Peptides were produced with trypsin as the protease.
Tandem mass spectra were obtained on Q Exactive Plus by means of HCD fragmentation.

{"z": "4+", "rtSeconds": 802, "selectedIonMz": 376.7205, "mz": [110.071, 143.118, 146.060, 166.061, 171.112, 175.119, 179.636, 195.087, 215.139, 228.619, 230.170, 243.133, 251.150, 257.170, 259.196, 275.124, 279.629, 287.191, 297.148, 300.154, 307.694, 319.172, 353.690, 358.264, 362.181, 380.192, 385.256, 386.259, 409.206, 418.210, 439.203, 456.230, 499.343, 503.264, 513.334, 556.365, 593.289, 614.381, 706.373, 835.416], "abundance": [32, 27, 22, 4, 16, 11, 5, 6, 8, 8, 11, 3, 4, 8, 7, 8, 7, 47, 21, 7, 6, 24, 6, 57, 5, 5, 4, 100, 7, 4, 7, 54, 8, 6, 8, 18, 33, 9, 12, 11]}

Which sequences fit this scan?
[+229.1629]-GVIGLEIHHGSR
Confidence: 99%
Next best: n/a

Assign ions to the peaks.
Imm-H (110.071), internal IG-CO (143.118), internal IG (171.112), y1 (175.119), internal HG (195.087), internal LE-CO (215.139), y4 2+ (228.619), cleaved tag (230.170), internal LE (243.133), internal IH (251.150), a1 (259.196), internal HH (275.124), b1 (287.191), y5 2+ (297.148), internal GLE (300.154), y3 (319.172), y6 2+ (353.690), a2 (358.264), internal EIH-H2O (362.181), internal EIH (380.192), b2 (386.259), y7-H2O 2+ (409.206), y7 2+ (418.210), y4-NH3 (439.203), y4 (456.230), b3 (499.343), y9 2+ (503.264), b4 (556.365), y5 (593.289), y6 (706.373), y7 (835.416)

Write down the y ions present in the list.
y1, y3, y4, y5, y6, y7 and y9.

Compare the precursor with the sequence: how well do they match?
The theoretical m/z is 376.7203, which gives an error of +0.6 ppm.